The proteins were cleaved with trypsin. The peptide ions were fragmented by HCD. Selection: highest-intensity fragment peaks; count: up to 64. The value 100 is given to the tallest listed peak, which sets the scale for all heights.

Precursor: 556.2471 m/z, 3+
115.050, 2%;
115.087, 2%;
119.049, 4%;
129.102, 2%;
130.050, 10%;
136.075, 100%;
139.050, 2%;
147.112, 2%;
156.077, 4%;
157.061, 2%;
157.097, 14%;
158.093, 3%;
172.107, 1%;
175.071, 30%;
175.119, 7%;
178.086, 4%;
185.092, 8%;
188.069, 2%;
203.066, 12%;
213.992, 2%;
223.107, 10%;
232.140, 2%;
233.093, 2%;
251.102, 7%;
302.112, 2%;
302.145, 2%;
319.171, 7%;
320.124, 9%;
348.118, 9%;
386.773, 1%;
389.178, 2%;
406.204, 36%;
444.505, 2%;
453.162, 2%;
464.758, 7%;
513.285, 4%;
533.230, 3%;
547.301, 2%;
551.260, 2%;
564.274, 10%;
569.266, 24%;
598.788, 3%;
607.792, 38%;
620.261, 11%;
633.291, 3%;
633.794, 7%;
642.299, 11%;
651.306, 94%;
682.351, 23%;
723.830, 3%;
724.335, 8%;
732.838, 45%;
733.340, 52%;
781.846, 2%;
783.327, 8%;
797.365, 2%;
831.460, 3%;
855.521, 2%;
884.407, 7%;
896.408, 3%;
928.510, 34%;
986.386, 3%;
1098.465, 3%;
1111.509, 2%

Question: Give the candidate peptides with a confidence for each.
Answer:
* DSYSSSRSDLYSSGR 99%

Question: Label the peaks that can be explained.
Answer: Imm-Y (136.075), y1-NH3 (158.093), a2 (175.071), y1 (175.119), b2 (203.066), SY-CO internal (223.107), y2 (232.140), SY-H2O internal (233.093), SY internal (251.102), y3-NH3 (302.145), y3 (319.171), b3-H2O (348.118), y4-NH3 (389.178), y4 (406.204), b4 (453.162), y5-H2O (551.260), y10 2+ (564.274), y5 (569.266), y11-H2O 2+ (598.788), y11 2+ (607.792), y12-H2O 2+ (642.299), y12 2+ (651.306), y6 (682.351), y13-H2O 2+ (723.830), y13 2+ (732.838), y13 2+ 13C (733.340), b7 (783.327), y8 (884.407), b10 (1098.465)